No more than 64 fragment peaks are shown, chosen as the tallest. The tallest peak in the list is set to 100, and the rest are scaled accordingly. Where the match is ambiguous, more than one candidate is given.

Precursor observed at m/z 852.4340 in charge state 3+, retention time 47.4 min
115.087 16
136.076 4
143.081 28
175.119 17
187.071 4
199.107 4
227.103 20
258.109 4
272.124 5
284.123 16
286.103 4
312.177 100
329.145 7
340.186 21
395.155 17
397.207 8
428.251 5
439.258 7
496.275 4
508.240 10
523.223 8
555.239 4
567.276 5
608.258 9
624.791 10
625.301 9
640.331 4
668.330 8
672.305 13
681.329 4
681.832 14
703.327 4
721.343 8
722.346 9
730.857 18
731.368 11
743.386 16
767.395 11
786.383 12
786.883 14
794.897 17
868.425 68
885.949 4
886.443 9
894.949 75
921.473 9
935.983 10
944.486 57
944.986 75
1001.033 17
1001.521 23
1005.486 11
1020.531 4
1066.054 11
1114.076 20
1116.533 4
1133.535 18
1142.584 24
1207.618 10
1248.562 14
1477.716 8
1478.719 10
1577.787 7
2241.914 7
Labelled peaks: 312.177 y2+; 944.986 y17++ isotope; 894.949 y16++; 868.425 y8+; 944.486 y17++; 143.081 b2+; 1142.584 y21++; 340.186 int PEL; 1114.076 y20++; 227.103 int PE; 730.857 y13++; 1133.535 y10+; 175.119 y1+; 1001.033 y18++; 794.897 y14++; 284.123 int EGP; 115.087 a2+; 786.883 y14-NH3++ isotope; 1248.562 y11+; 672.305 y6+; 786.383 y14-NH3++; 767.395 b8+; 1005.486 y9+; 624.791 y11++; 722.346 y13-NH3++; 886.443 y16-NH3++; 668.330 b7+; 397.207 int GPEL; 329.145 b4+; 439.258 int PELV; 428.251 int VSLQ; 272.124 b3+; 567.276 y10++; 555.239 b6+; 681.329 y12++; 187.071 int EG; 885.949 y16-H2O++; 640.331 a7+; 258.109 int AEG; 199.107 int PE-CO
Call: AAEGPELVSLQVLDQHPVGTSDHR
Match probability: 99%
Mods: none; Theoretical neutral mass: 2554.2776 Da; Precursor mass error: +1.0 ppm; Share of listed intensity explained: 78%; Backbone bonds with an ion: 16 of 23; From protein: MHC class I polypeptide-related sequence A (MICA, Q29983); Residues: 337-360; Precursor neutral mass: 2554.280 Da; Order taken from the database: P5-E6, S9-L10, P17-V18, G19-D22

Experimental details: Origin (species): Homo sapiens. Spectra were acquired by HCD fragmentation.